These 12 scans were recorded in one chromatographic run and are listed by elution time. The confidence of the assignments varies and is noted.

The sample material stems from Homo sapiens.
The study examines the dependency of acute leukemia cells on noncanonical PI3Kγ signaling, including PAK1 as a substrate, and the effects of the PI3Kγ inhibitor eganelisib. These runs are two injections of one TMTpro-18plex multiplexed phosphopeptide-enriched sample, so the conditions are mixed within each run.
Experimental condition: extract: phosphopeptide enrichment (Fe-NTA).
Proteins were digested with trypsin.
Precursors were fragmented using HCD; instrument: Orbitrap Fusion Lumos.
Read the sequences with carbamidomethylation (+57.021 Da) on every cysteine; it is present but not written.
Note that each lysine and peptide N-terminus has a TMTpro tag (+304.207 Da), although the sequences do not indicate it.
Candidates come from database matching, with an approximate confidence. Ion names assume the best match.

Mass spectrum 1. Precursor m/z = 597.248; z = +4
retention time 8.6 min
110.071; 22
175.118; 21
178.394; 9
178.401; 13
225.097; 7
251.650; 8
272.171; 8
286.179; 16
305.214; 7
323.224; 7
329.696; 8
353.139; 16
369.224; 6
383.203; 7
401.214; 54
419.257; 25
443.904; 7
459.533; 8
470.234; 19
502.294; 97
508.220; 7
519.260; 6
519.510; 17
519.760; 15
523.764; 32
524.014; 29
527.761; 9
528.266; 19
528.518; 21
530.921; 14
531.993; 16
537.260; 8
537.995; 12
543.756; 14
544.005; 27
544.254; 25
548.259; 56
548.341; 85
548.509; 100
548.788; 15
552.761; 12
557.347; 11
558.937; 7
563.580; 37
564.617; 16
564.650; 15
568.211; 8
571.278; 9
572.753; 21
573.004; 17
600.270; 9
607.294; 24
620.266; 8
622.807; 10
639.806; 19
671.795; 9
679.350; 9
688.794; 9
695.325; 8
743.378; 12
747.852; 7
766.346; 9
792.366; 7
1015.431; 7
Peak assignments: y1+ 175.12, y3+ 401.21, y4+ 568.21, y5++ 353.14, b1+ 419.26, b2+ 600.27, y3-H2O+ 383.20, y4-H3PO4+ 470.23, y5-H3PO4+ 607.29, y8-H3PO4+ 1015.43, y8-H3PO4++ 508.22, y10-H3PO4++ 620.27, y11-H3PO4++ 688.79, b2-H3PO4+ 502.29, b4-H2O+ 766.35, b9-H3PO4++ 671.80, b11-H3PO4++ 792.37, precursor-H3PO4++++ 572.75, H immonium 110.07, whole tag 305.21, precursor-H3PO4++++ M+1 573.00
Candidate: NT[Phospho]PSQHSHS[Phospho]IQHS[Phospho]PER
Estimated confidence: firm, 98%
Cleavages seen: 6 of 15
Taxon: Homo sapiens

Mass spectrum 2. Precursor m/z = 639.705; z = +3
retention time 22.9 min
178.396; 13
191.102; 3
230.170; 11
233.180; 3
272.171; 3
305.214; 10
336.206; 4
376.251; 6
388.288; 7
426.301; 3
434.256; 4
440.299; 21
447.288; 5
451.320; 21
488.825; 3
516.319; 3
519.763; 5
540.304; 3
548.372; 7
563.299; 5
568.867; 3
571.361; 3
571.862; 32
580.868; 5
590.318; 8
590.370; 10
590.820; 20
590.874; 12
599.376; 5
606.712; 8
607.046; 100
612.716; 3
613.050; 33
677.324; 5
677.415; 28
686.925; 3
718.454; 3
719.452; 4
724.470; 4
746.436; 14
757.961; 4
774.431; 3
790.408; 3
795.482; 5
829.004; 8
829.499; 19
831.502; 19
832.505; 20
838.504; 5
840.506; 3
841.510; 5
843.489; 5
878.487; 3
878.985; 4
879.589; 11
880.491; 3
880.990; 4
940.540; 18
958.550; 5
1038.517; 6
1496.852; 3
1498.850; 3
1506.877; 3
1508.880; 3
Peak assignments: y1+ 451.32, y3+ 677.42, y6+ 1038.52, y6++ 519.76, b1+ 376.25, b2+ 447.29, b3+ 879.59, b3++ 440.30, b4++ 488.83, y4-H3PO4+ 746.44, y5-H3PO4+ 843.49, y6-H3PO4+ 940.54, y7-H3PO4++ 686.93, b6-H3PO4++ 571.86, precursor-H3PO4+++ 607.05, whole tag 305.21
Candidate: AAKPPS[Phospho]PEK
Estimated confidence: firm, 99%
Cleavages seen: 6 of 8
Taxon: Homo sapiens
Cleavage: one end was not made by the enzyme

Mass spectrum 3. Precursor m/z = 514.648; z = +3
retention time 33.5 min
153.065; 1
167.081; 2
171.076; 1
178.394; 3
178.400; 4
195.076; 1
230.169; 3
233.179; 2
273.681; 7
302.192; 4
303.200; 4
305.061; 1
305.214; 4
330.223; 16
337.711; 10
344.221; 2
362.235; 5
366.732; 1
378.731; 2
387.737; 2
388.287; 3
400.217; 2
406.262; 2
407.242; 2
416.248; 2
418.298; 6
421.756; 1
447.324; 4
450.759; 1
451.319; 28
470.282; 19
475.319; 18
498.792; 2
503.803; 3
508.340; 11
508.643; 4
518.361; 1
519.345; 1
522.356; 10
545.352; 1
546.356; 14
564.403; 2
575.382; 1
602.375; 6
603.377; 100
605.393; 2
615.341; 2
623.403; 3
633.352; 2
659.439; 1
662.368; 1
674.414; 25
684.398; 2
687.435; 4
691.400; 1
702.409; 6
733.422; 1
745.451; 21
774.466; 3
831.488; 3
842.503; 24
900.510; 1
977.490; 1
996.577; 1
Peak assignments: y1+ 451.32, y2+ 508.34, y3+ 605.39, y3++ 303.20, y4+ 674.41, y4++ 337.71, y5+ 745.45, y6+ 842.50, y6++ 421.76, y7++ 470.28, y8+ 996.58, y8++ 498.79, b1+ 362.24, b2+ 475.32, b3+ 546.36, b4+ 603.38, a2+ 447.32, a3+ 518.36, a4+ 575.38, precursor-H2O+++ 508.64, internal S[Dehydrated]P 167.08, whole tag 305.21
Candidate: GLAGPPAS[Dehydrated]PGK
Estimated confidence: good, 90%
Cleavages seen: 10 of 10
Taxon: Homo sapiens

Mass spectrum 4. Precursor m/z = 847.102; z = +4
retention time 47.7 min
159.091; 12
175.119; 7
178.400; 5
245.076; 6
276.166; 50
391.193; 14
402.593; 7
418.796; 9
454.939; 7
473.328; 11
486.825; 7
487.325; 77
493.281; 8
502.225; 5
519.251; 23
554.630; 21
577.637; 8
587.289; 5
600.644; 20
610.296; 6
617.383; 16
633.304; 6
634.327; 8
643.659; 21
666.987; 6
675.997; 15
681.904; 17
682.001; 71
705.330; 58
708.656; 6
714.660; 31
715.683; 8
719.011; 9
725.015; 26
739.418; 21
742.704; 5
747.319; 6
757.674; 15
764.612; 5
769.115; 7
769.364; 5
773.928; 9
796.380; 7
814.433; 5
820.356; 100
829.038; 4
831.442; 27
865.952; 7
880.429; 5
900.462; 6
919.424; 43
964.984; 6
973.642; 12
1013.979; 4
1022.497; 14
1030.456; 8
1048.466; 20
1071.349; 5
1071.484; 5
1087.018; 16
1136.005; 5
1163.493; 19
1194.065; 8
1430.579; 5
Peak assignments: y1+ 175.12, y2+ 276.17, y3+ 391.19, y4+ 519.25, y5+ 705.33, y6+ 820.36, y7+ 919.42, y8+ 1048.47, y9+ 1163.49, b2++ 418.80, b3+ 973.64, b3++ 487.33, b5++ 617.38, b6++ 681.90, b6+++ 454.94, b7++ 739.42, b7+++ 493.28, b9++ 880.43, b9+++ 587.29, y4-NH3+ 502.23, y8-H2O+ 1030.46, b8-H3PO4++ 773.93, b9-H3PO4++ 831.44, internal ED 245.08, W immonium 159.09
Candidate: KVHPYEDS[Phospho]DS[Phospho]S[Phospho]EDEVDWQDTR
Estimated confidence: firm, 99%
Cleavages seen: 15 of 20
Taxon: Homo sapiens

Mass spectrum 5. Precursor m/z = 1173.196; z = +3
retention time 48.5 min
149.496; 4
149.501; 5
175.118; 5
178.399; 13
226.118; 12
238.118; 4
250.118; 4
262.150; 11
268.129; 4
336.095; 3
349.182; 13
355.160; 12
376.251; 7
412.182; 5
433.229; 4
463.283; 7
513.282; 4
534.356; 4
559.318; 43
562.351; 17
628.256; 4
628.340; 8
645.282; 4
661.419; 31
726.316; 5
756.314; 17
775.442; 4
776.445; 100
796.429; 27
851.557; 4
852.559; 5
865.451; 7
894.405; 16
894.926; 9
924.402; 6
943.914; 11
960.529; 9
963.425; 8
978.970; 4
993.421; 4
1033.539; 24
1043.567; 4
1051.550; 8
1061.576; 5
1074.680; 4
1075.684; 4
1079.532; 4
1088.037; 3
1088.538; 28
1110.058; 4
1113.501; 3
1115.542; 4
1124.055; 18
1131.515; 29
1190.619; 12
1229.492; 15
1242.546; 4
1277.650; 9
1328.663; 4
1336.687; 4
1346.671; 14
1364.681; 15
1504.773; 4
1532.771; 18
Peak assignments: y1+ 175.12, y2+ 262.15, y3+ 349.18, y5+ 559.32, y6+ 726.32, y8+ 894.41, y11+ 1229.49, b1+ 376.25, b2+ 463.28, b3+ 562.35, b4+ 661.42, b5+ 776.45, b7+ 960.53, b8+ 1061.58, b9+ 1190.62, b10+ 1277.65, b11+ 1364.68, b13+ 1532.77, y6-H3PO4+ 628.34, y8-H3PO4+ 796.43, y9-H3PO4+ 963.43, y11-H3PO4+ 1131.52, y18-H3PO4++ 943.91, b8-H2O+ 1043.57, b11-H2O+ 1346.67, a3+ 534.36, a11+ 1336.69, a13+ 1504.77, internal PQ 226.12, internal PAS[Phospho] 336.10, internal PQE 355.16, internal PQEG 412.18, internal PQEGSE 628.26
Candidate: ASVVDPSTESSPAPQEGSEQPAS[Phospho]PAS[Phospho]PLSSR selected as M+1
Estimated confidence: firm, 98%
Cleavages seen: 18 of 30
Taxon: Homo sapiens

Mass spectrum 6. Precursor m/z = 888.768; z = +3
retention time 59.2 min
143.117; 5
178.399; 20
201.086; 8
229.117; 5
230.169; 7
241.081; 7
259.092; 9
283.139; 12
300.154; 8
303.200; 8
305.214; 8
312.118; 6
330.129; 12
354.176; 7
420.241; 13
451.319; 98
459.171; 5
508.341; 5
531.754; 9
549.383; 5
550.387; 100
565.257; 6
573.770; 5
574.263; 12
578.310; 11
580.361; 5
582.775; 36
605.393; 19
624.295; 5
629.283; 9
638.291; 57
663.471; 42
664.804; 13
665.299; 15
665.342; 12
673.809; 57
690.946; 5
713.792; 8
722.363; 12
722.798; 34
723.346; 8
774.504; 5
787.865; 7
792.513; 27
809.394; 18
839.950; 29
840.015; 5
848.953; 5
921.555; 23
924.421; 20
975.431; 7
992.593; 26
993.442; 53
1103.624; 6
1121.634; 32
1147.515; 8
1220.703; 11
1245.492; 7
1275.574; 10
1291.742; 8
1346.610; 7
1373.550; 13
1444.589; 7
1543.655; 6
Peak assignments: y1+ 451.32, y2+ 550.39, y3+ 663.47, y4+ 792.51, y5+ 921.56, y6+ 992.59, y7+ 1121.63, y8+ 1220.70, y9+ 1291.74, b1+ 420.24, b10+ 1245.49, b11+ 1373.55, b12+ 1444.59, b13+ 1543.66, y4-H2O+ 774.50, y7-H2O+ 1103.62, b8-H3PO4+ 993.44, b10-H3PO4+ 1147.52, b11-H3PO4+ 1275.57, b12-H3PO4+ 1346.61, internal EA 201.09, internal VE 229.12, internal EE-H2O 241.08, internal EE 259.09, internal PGQ 283.14, internal AVE 300.15, internal EAE-H2O 312.12, internal EAE 330.13, internal PGQA 354.18, internal EAEE 459.17, whole tag 305.21
Candidate: N[Deamidated]GT[Phospho]SGSDSPGQAVEAEEIVK
Estimated confidence: good, 90%
Cleavages seen: 11 of 19
Taxon: Homo sapiens

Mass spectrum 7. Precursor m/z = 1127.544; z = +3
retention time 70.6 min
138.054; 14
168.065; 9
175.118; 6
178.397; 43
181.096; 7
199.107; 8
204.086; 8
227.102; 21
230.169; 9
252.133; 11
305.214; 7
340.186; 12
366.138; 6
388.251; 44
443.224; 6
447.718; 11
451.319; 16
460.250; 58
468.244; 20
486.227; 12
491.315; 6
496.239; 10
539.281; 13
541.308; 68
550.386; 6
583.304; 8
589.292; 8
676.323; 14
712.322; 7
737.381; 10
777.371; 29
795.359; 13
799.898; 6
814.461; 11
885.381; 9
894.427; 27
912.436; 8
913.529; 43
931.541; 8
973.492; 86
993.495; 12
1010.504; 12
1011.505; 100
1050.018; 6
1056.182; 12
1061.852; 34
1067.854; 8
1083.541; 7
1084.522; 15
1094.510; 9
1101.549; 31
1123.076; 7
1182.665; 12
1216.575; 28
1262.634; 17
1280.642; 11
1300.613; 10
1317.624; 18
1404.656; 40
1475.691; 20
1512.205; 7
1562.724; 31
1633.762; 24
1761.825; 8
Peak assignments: y1+ 175.12, y4+ 460.25, y5+ 589.29, y6+ 676.32, y7+ 777.37, y9+ 973.49, y10+ 1101.55, y11+ 1216.58, y12+ 1317.62, y13+ 1404.66, y14+ 1475.69, y15+ 1562.72, y16+ 1633.76, y17+ 1761.83, b1+ 486.23, b3+ 712.32, b5+ 912.44, b6+ 1011.51, b9+ 1280.64, y4-NH3+ 443.22, y10-H2O+ 1083.54, y10-NH3+ 1084.52, b4-H2O+ 795.36, b5-H3PO4+ 814.46, b5-H2O+ 894.43, b6-H3PO4+ 913.53, b6-H2O+ 993.50, b9-H3PO4+ 1182.67, b9-H2O+ 1262.63, internal PT-H2O 181.10, internal PT 199.11, internal PE 227.10, internal PEL 340.19, internal PELQ 468.24, internal PTAPE 496.24, internal PELQA 539.28, whole tag 305.21
Candidate: T[Phospho]PETVVPTAPELQASASTDQPVTSEPTSR
Estimated confidence: good, 90%
Cleavages seen: 19 of 28
Taxon: Homo sapiens

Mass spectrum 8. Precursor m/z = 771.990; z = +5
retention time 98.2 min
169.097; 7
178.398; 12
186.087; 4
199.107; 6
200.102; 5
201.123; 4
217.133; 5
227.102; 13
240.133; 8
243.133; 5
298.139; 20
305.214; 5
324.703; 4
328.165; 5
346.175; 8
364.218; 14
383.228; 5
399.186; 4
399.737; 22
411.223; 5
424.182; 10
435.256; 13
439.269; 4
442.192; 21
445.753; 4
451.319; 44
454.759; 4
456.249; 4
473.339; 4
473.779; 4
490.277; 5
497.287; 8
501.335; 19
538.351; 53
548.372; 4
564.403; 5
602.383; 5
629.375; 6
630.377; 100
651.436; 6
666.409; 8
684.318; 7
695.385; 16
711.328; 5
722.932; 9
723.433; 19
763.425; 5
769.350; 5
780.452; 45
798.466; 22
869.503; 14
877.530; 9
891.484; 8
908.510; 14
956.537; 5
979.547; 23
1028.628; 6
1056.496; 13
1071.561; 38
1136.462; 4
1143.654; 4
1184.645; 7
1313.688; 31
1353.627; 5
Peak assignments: y1+ 451.32, y2+ 538.35, y3+ 666.41, y4+ 723.43, y5+ 780.45, y6+ 908.51, y6++ 454.76, y7+ 979.55, y7++ 490.28, y11++ 695.39, b2+ 501.34, b3+ 630.38, b5+ 798.47, b6+ 869.50, b7+ 956.54, b8+ 1071.56, b9+ 1184.65, b10+ 1313.69, y3-H2O++ 324.70, y5-NH3+ 763.43, y6-NH3+ 891.48, y6-H2O++ 445.75, a2+ 473.34, a3+ 602.38, internal PA 169.10, internal QG 186.09, internal PT 199.11, internal AQ 200.10, internal VT 201.12, internal EP 227.10, internal PAA 240.13, internal LE 243.13, internal EPA 298.14, internal TPEA 399.19, internal PEAI 411.22, internal PTDQ 442.19, whole tag 305.21
Candidate: PVEPAASDLEPFT[Phospho]PTDQSVTPEAIAQGGQSK
Estimated confidence: tentative, 45%
Not ruled out: PVEPAASDLEPFTPTDQSVT[Phospho]PEAIAQGGQSK - speculative, 25%; PVEPAASDLEPFTPTDQS[Phospho]VTPEAIAQGGQSK - speculative, 20%; PVEPAASDLEPFTPT[Phospho]DQSVTPEAIAQGGQSK - speculative, 5%
Taxon: Homo sapiens

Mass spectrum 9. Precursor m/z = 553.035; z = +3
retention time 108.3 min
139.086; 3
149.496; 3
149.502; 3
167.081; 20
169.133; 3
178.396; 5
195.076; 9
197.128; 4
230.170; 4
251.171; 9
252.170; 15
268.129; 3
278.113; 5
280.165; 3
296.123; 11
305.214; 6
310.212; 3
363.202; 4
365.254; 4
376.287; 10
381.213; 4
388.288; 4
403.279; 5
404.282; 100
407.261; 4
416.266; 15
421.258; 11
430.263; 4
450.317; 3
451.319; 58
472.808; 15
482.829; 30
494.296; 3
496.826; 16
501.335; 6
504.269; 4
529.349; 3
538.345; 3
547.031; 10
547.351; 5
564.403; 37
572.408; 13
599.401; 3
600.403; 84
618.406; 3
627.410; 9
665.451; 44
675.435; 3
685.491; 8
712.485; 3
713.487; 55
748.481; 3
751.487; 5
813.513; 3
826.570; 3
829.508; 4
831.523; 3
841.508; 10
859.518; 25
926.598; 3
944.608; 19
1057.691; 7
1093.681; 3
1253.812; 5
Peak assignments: y1+ 451.32, y2+ 564.40, y3+ 665.45, y5+ 831.52, y5++ 416.27, y6+ 944.61, y6++ 472.81, y7+ 1057.69, y7++ 529.35, y9+ 1253.81, y9++ 627.41, b1+ 404.28, b2+ 501.34, b3+ 600.40, b4+ 713.49, b5+ 826.57, y5-H2O+ 813.51, y5-H2O++ 407.26, y6-H2O+ 926.60, y9-H2O++ 618.41, a1+ 376.29, a3+ 572.41, a4+ 685.49, precursor-H2O+++ 547.03, internal S[Dehydrated]P-CO 139.09, internal S[Dehydrated]P 167.08, internal PV-CO 169.13, internal PV 197.13, internal S[Dehydrated]PT 268.13, internal IS[Dehydrated]P 280.17, internal PVL 310.21, internal IS[Dehydrated]PT 381.21, whole tag 305.21
Candidate: VPVLIS[Dehydrated]PTLK
Estimated confidence: good, 85%
Cleavages seen: 8 of 9
Taxon: Homo sapiens

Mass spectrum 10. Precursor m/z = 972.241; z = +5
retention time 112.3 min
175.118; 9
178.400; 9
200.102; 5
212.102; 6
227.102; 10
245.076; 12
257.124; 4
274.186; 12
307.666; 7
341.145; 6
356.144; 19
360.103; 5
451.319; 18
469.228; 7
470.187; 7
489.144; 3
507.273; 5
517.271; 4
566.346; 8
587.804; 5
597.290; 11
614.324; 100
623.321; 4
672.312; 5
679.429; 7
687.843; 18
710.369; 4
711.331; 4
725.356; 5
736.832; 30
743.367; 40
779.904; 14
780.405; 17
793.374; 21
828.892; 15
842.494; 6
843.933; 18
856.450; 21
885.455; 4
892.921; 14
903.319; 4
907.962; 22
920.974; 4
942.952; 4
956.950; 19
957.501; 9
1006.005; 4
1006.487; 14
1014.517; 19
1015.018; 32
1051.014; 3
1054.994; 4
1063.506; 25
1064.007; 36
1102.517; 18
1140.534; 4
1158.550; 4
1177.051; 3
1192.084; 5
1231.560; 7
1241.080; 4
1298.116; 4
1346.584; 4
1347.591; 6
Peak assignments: y1+ 175.12, y2+ 274.19, y4+ 517.27, y5+ 614.32, y5++ 307.67, y6+ 743.37, y7+ 856.45, y9+ 1102.52, y10+ 1231.56, y11+ 1346.58, b2+ 507.27, b9++ 672.31, b10++ 736.83, b11++ 793.37, b12++ 828.89, b13++ 892.92, b14++ 956.95, b15++ 1006.49, b16++ 1063.51, b19++ 1241.08, y6-H2O+ 725.36, b8-H3PO4++ 587.80, b9-H3PO4++ 623.32, b10-H3PO4++ 687.84, b12-H3PO4++ 779.90, b13-H3PO4++ 843.93, b14-H3PO4++ 907.96, b15-H3PO4++ 957.50, b16-H3PO4++ 1014.52, b16-NH3++ 1054.99, b19-H3PO4++ 1192.08, internal AQ 200.10, internal NP 212.10, internal PE 227.10, internal ED 245.08, internal QQ 257.12, internal NPE 341.15, internal PEE 356.14, internal DED 360.10, internal PEEI 469.23, internal NPEE 470.19, internal EDED 489.14, internal PEEIQ 597.29, internal PEEIQL 710.37, b12-H3PO4++ M+1 780.41, b16-H3PO4++ M+1 1015.02, b16++ M+1 1064.01, y11+ M+1 1347.59
Candidate: SDAS[Phospho]REELAELAQQVNPEEIQLGEDEDEDEMDLEPNEVR selected as M+2
Estimated confidence: good, 95%
Cleavages seen: 19 of 38
Taxon: Homo sapiens

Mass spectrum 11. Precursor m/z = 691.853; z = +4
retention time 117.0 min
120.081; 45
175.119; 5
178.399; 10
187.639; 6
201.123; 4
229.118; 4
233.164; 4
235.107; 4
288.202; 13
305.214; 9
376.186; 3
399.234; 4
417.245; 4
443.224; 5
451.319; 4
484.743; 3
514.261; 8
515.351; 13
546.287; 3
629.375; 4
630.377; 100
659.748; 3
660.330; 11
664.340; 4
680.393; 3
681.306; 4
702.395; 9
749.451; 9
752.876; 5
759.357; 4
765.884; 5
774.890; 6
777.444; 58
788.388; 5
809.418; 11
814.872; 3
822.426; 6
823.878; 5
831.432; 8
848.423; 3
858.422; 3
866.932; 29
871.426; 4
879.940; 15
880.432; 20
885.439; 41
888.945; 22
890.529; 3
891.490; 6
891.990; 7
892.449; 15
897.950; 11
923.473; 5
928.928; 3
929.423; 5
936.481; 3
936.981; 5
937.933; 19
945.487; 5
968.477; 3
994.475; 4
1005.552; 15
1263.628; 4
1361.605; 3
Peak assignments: y1+ 175.12, y2+ 288.20, y3+ 417.25, y4+ 546.29, y5+ 660.33, y6+ 788.39, y7+ 885.44, y7++ 443.22, y11+ 1361.61, y11++ 681.31, y12++ 759.36, y13++ 823.88, y15++ 937.93, y16++ 994.48, b2+ 515.35, b3+ 630.38, b4+ 777.44, b5+ 890.53, b6+ 1005.55, b9++ 702.40, y3-H2O+ 399.23, y8-H3PO4+ 968.48, y8-H3PO4++ 484.74, y11-H3PO4+ 1263.63, y13-H3PO4++ 774.89, y13-H2O++ 814.87, y14-H3PO4++ 831.43, y15-H3PO4++ 888.95, y15-H2O++ 928.93, y15-NH3++ 929.42, y16-H3PO4++ 945.49, b13-H3PO4++ 891.49, a4+ 749.45, internal LD-CO 201.12, internal LD 229.12, internal LDF 376.19, internal DLER 514.26, F immonium 120.08, whole tag 305.21, b13-H3PO4++ M+1 891.99
Candidate: PLDFLDLERPPTT[Phospho]PQNEEIR
Estimated confidence: firm, 98%
Cleavages seen: 15 of 19
Taxon: Homo sapiens

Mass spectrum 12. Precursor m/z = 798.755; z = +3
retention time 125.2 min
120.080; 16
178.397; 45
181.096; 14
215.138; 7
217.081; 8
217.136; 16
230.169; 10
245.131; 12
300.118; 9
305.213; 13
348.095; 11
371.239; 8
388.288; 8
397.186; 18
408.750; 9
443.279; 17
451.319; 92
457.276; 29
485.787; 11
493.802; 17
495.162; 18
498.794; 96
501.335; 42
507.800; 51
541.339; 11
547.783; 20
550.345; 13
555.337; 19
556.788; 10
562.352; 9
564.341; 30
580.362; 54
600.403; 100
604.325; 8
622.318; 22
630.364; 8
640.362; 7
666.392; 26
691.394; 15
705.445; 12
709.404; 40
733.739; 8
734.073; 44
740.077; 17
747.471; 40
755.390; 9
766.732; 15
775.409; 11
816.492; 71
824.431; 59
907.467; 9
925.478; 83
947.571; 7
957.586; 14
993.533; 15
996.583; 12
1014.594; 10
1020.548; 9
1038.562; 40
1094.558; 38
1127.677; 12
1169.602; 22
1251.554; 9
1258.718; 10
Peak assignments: y1+ 451.32, y2+ 580.36, y3+ 709.40, y4+ 824.43, y5+ 925.48, y6+ 1038.56, y7+ 1169.60, b2+ 501.34, b3+ 600.40, b4+ 747.47, y2-H2O+ 562.35, y3-H2O+ 691.39, y5-H2O+ 907.47, y6-H2O+ 1020.55, y11-H3PO4++ 775.41, b5-H3PO4+ 816.49, b7-H3PO4+ 1014.59, b7-H2O+ 1094.56, b8-H3PO4+ 1127.68, b9-H3PO4+ 1258.72, internal TL 215.14, internal TD 217.08, internal LM-CO 217.14, internal LM 245.13, F immonium 120.08, whole tag 305.21
Candidate: PVVFS[Phospho]PTLMLTDEEK
Estimated confidence: firm, 99%
Cleavages seen: 10 of 14
Taxon: Homo sapiens